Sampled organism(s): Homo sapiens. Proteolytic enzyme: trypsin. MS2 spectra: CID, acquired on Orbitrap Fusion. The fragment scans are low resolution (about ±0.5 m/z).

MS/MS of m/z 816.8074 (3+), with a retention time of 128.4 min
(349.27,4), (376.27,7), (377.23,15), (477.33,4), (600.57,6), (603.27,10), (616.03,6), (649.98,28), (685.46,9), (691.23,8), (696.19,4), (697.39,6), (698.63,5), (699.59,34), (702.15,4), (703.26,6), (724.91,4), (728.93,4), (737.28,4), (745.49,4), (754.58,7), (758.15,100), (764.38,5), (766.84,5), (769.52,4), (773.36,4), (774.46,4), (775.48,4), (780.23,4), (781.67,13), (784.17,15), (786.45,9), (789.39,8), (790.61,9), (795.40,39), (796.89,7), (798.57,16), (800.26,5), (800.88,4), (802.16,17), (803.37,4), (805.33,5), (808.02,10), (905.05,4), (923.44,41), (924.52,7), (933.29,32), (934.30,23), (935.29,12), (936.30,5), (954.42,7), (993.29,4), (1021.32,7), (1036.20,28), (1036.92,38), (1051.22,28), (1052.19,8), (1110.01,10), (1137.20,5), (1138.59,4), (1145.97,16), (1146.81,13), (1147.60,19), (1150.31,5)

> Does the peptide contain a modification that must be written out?
Yes, this peptide has a TMT 6/10/11-plex tag on the N-terminus, a TMT 6/10/11-plex tag on K8 and a TMT 6/10/11-plex tag on K16.

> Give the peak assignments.
y1 = 376.27, b1 = 377.23, y2 = 477.33, b3 = 603.27, b8++ = 649.98, y4 = 697.39, b9++ = 699.59, y9++ = 754.58, y10-H2O++ = 802.16, b13++ = 905.05, y13++ or b7-H2O = 923.44, y6 = 954.42, y15++ or b15++ = 1036.92

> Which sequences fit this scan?
[+229.1629]-FPEPGAIK[+229.1629]VPEQGYTK[+229.1629]
Assignment confidence: 99%

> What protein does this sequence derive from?
Small proline-rich protein 3 (SPRR3, Q9UBC9), residues 125 to 140.

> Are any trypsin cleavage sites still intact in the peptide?
missed=1; after K8.

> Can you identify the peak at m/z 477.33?
At m/z 477.33 the ion is y2, which denotes the last 2 residues (TK), charge 1+.